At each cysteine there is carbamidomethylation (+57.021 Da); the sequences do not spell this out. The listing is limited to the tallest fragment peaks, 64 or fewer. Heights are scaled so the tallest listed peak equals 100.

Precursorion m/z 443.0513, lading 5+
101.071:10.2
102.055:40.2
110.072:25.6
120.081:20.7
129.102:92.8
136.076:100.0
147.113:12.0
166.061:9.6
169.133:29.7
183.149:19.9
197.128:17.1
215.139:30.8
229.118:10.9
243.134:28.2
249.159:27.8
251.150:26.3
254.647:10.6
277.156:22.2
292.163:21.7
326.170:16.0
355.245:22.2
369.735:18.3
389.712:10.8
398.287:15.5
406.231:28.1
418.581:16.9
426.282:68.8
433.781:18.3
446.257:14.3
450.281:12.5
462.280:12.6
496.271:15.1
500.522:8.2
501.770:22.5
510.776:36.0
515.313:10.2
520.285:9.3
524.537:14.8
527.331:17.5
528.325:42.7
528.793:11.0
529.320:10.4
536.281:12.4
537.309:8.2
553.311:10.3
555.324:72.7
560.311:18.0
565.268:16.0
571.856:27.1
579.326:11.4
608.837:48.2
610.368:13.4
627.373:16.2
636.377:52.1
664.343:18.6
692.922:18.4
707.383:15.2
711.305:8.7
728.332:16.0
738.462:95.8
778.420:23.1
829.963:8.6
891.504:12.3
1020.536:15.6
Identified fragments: immonium Q = 101.07; immonium E = 102.06; immonium H = 110.07; y1-H2O = 129.10; immonium Y = 136.08; y1 = 147.11; y7++ = 369.74; y8++ = 433.78; y12+++ = 462.28; y9++ = 515.31; y5 = 528.33; b5 = 536.28; y10++ = 571.86; y11-H2O++ = 627.37; y11++ = 636.38; b6 = 664.34; y12++ = 692.92; y7 = 738.46; y14-NH3++ = 829.96
Peptide call: VLHGEQYLELYKPLPRAGK
Posterior probability: 99%
Other possibilities: none in contention
Modifications: none | Chemical formula: C103H163N27O27 | Matched intensity: 41% | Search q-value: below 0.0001 | Protein match: Peroxisomal multifunctional enzyme type 2 (HSD17B4, P51659) | Location: 404-422 | Protein's organism: Homo sapiens
Looks chimeric with: RVVAEPVELAQEFRK, charge 4, m/z 443.50; its peaks: b3 = 355.25; b4 = 426.28; y3 = 450.28; b5 = 555.32; y4 = 579.33; y5 = 707.38; y6 = 778.42; y7 = 891.50

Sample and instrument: Taxon: Homo sapiens. Sample details: material: brain; extract: sarkosyl-insoluble fraction; clinical group: Parkinson's disease; method: label-free LC-MS/MS, Q Exactive Plus. The peptides come from proteins digested with trypsin. Frag. method: HCD.